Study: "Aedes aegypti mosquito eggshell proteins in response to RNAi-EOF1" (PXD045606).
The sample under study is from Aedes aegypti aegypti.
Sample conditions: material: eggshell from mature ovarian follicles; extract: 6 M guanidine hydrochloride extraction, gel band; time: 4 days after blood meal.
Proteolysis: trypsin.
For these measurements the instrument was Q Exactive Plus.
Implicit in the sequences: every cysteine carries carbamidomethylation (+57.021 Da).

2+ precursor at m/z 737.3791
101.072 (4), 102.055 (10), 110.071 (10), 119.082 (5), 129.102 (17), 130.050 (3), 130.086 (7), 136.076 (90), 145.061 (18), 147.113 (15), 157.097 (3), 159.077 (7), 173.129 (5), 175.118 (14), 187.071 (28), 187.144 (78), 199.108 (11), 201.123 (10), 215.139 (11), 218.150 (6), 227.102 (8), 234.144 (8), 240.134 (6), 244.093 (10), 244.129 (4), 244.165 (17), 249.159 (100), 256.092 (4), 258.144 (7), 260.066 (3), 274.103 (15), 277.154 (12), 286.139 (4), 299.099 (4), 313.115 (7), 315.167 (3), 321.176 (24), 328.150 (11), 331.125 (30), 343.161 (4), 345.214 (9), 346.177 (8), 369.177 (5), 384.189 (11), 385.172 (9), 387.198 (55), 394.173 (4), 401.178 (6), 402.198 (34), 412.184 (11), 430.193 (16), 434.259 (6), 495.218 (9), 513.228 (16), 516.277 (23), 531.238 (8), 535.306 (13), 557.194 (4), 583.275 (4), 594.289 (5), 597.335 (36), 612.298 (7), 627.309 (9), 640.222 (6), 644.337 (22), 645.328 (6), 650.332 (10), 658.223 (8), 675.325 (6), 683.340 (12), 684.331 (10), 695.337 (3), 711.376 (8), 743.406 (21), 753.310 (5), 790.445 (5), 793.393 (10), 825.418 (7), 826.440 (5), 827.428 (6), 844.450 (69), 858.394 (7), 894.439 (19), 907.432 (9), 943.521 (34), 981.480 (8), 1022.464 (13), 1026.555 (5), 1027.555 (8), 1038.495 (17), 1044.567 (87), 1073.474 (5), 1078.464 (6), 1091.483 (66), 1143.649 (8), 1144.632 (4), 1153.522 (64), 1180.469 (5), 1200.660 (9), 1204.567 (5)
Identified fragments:
101.072,Imm-Q
102.055,Imm-E
129.102,y1-H2O
130.086,y1-NH3
145.061,b2
147.113,y1
240.134,internal-GVT-H2O
244.093,internal-GEG
244.165,y2
256.092,b3-H2O
258.144,internal-GVT
274.103,b3
286.139,internal-EGV
313.115,b4-H2O
331.125,b4
343.161,internal-GEGV
345.214,y3
401.178,internal-QGNT
402.198,a5
412.184,b5-H2O
430.193,b5
513.228,b6-H2O
516.277,y5
531.238,b6
612.298,b7-H2O
627.309,y6-NH3
644.337,y6
743.406,y7
826.440,y8-H2O
827.428,y8-NH3
844.450,y8
943.521,y9
1026.555,y10-H2O
1044.567,y10
1200.660,y12
Leading candidate: SGEGVTVTVQGNTPK
Conf.: 0.99
Lower-ranked matches: none in contention
Chemical formula: C61H104N18O24 | Precursor error: -2.3 ppm | Stretches of unproven order: S1-G2, G11-N12